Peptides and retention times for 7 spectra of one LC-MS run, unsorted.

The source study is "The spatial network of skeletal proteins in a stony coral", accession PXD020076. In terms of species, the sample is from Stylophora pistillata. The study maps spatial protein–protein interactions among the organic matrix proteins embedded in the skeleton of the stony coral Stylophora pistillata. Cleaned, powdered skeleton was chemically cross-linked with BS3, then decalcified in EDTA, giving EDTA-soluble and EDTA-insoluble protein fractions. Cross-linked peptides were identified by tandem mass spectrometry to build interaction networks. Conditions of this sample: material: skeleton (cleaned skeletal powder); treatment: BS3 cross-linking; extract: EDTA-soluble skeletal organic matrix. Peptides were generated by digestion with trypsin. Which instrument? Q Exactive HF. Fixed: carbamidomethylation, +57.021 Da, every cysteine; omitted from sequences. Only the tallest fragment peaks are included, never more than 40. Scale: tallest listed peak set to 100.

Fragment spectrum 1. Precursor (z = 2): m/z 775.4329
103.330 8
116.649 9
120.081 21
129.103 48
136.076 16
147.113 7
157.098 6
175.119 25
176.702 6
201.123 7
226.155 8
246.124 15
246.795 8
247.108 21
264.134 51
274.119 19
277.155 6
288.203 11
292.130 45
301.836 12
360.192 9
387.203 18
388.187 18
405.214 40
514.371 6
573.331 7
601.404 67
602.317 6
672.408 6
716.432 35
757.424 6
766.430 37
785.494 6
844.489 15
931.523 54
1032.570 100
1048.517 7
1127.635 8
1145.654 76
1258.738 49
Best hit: QYILTSQN(deam)SLIIR
Confidence in the match: 99%
Explained peaks: 136.076 immonium Y, 175.119 y1, 201.123 internal SL, 264.134 a2, 274.119 b2-18, 277.155 internal YI, 288.203 y2, 292.130 b2, 387.203 b3-18, 388.187 b3-17, 405.214 b3, 514.371 y4, 573.331 y10^2+, 601.404 y5, 602.317 b5-17, 716.432 y6, 766.430 parent-18^2+, 844.489 y7, 931.523 y8, 1032.570 y9, 1127.635 y10-18, 1145.654 y10, 1258.738 y11
RT (min): 87.2

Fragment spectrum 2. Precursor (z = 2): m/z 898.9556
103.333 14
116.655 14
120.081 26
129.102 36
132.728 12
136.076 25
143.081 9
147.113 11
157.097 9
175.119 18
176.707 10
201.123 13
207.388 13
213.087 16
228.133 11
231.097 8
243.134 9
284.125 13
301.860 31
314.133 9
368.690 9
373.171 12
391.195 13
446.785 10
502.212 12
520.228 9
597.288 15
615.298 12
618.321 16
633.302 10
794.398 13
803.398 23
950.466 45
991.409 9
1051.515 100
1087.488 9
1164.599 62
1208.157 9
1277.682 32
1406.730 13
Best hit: TSTTELLTFNAGSVAQ(deam)R
Confidence in the match: 90%
Explained peaks: 120.081 immonium F, 175.119 y1, 213.087 internal TE-18, 231.097 internal TE, 243.134 internal EL, 373.171 b4-18, 502.212 b5-18, 520.228 b5, 615.298 b6-18, 618.321 y6, 633.302 b6, 803.398 y8, 950.466 y9, 1051.515 y10, 1164.599 y11, 1277.682 y12, 1406.730 y13
RT (min): 86.2

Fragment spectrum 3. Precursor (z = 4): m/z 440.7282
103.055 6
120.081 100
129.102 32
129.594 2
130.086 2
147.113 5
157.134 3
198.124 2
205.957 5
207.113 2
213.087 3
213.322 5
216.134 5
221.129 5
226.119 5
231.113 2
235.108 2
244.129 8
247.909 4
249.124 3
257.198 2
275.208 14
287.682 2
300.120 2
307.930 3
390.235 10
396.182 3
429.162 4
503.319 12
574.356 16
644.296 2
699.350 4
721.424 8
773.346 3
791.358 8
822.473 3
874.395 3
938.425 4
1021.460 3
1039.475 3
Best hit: FSKPDSEFTFAIDKK
Confidence in the match: 99%
Explained peaks: 120.081 immonium F, 129.102 y1-18, 129.594 y2-17^2+, 130.086 y1-17, 147.113 y1, 198.124 internal SK-18, 207.113 a2, 213.087 internal PD, 216.134 internal SK, 221.129 internal FT-28, 231.113 internal FT-18, 235.108 b2, 244.129 internal DK, 249.124 internal FT, 257.198 y2-18, 275.208 y2, 287.682 y5^2+, 300.120 internal PDS, 390.235 y3, 396.182 b7^2+, 429.162 internal PDSE, 503.319 y4, 574.356 y5, 699.350 y12^2+, 721.424 y6, 773.346 b7-18, 791.358 b7, 822.473 y7, 938.425 b8, 1021.460 b9-18, 1039.475 b9
RT (min): 71.4

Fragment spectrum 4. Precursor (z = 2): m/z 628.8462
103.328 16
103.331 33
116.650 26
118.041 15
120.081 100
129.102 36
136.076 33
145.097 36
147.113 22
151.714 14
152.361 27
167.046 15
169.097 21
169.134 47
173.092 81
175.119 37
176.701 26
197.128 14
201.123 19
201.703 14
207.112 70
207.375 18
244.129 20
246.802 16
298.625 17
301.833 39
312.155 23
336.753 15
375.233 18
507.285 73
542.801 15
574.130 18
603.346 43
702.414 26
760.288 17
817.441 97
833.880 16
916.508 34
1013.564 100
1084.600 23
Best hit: TAAPVN(deam)VLDISR
Confidence in the match: 99%
Explained peaks: 145.097 a2, 169.097 internal AP, 169.134 internal PV-28, 173.092 b2, 175.119 y1, 197.128 internal PV, 201.123 internal IS, 244.129 b3, 312.155 internal PVN(deam), 375.233 y3, 507.285 y9^2+, 542.801 y10^2+, 603.346 y5, 702.414 y6, 817.441 y7, 916.508 y8, 1013.564 y9, 1084.600 y10
RT (min): 81.0

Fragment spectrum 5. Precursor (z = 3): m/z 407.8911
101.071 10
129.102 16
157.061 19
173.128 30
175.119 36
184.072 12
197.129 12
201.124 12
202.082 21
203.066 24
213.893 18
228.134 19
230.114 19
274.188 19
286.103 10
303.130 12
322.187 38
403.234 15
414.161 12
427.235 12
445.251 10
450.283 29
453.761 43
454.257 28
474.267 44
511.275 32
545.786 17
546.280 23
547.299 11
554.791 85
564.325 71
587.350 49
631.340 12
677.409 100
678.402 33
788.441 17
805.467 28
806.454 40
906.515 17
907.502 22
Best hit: ISN(deam)TQLNKFR
Confidence in the match: 95%
Explained peaks: 101.071 immonium Q, 173.128 a2, 175.119 y1, 201.124 b2, 203.066 internal SN(deam), 228.134 internal LN, 230.114 internal TQ, 322.187 y2, 403.234 y6^2+, 445.251 y7-17^2+, 450.283 y3, 453.761 y7^2+, 511.275 y8^2+, 545.786 y9-18^2+, 546.280 y9-17^2+, 547.299 y4-17, 554.791 y9^2+, 564.325 y4, 677.409 y5, 788.441 y6-17, 805.467 y6, 906.515 y7
RT (min): 45.2

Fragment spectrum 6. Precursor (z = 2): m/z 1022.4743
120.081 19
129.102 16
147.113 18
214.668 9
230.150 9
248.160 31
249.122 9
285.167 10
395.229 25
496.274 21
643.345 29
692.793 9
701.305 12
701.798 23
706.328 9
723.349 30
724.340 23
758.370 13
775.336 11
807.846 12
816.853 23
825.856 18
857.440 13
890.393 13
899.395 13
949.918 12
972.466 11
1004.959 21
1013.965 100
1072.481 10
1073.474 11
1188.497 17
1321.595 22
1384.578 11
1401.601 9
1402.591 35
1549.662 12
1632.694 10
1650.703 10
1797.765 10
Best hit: QRHSVDSFDDVDFTFTK
Confidence in the match: 99%
Explained peaks: 120.081 immonium F, 129.102 y1-18, 147.113 y1, 230.150 y2-18, 248.160 y2, 249.122 internal FT, 285.167 b2, 395.229 y3, 496.274 y4, 643.345 y5, 692.793 b12-17^2+, 701.305 b12^2+, 706.328 b6-17, 723.349 b6, 758.370 y6, 816.853 b14-17^2+, 857.440 y7, 972.466 y8, 1013.965 parent-17^2+, 1072.481 b9, 1321.595 y11, 1384.578 b12-17, 1401.601 b12, 1632.694 b14-17
RT (min): 85.7

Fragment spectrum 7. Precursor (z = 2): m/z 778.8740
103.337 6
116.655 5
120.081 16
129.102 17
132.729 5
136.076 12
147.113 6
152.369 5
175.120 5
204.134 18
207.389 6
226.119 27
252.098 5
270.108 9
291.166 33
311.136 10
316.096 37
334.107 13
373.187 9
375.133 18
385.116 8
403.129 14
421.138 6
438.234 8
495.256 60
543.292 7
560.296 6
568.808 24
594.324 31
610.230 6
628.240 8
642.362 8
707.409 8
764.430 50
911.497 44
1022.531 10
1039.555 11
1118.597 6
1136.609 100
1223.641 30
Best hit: EGM(ox)SPQFGLVGFSGK
Confidence in the match: 99%
Explained peaks: 120.081 immonium F, 129.102 y1-18, 147.113 y1, 204.134 y2, 226.119 internal PQ, 270.108 b3-64, 291.166 y3, 316.096 b3-18, 334.107 b3, 373.187 internal PQF, 403.129 b4-18, 421.138 b4, 438.234 y4, 495.256 y5, 543.292 internal PQFGL, 560.296 y11-17^2+, 568.808 y11^2+, 594.324 y6, 628.240 b6-18, 642.362 internal PQFGLV, 707.409 y7, 764.430 y8, 911.497 y9, 1022.531 y10-17, 1039.555 y10, 1118.597 y11-18, 1136.609 y11, 1223.641 y12
RT (min): 84.6